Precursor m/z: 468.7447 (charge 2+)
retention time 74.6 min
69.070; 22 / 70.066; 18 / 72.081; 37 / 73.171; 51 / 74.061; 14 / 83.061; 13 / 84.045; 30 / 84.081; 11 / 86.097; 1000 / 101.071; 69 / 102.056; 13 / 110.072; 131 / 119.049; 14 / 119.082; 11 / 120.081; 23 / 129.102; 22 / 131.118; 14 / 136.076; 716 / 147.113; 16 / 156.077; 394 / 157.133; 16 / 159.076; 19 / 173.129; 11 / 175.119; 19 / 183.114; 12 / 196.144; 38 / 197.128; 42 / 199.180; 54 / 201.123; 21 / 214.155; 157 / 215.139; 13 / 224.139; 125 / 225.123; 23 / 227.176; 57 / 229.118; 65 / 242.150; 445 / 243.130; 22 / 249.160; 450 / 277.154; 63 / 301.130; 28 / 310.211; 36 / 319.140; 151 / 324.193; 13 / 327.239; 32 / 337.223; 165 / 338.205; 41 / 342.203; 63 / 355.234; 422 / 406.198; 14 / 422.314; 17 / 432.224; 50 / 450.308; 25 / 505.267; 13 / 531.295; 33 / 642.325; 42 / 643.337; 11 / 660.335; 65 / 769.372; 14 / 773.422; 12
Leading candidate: YIEVLYH
Certainty: 0.99
Not ruled out: none close
Formula: C46H65N9O12
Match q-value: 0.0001
Observed mass: 935.475 Da
Order not fixed by the main ion series: none
Peak annotations:
Imm-L/I	86.097
Imm-Y	136.076
a2	249.160
y1	156.077
y2	319.140
Imm-H	110.072
y5	660.335
int. EV	229.118
b2	277.154
int. IEV	342.203
y3	432.224
y5-H2O	642.325
Imm-V	72.081
y4	531.295
Imm-E-H2O	84.045
y2-H2O	301.130
int. EV-CO	201.123
b3	406.198
int. IEV-H2O	324.193
b4	505.267
Imm-E	102.056
y6	773.422

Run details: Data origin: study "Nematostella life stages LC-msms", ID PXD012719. Species: Nematostella vectensis. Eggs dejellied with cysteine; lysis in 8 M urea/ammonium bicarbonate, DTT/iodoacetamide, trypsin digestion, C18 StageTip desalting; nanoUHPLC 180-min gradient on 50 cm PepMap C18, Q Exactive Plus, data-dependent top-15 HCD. Digestion was done with trypsin. Dissociation method: HCD.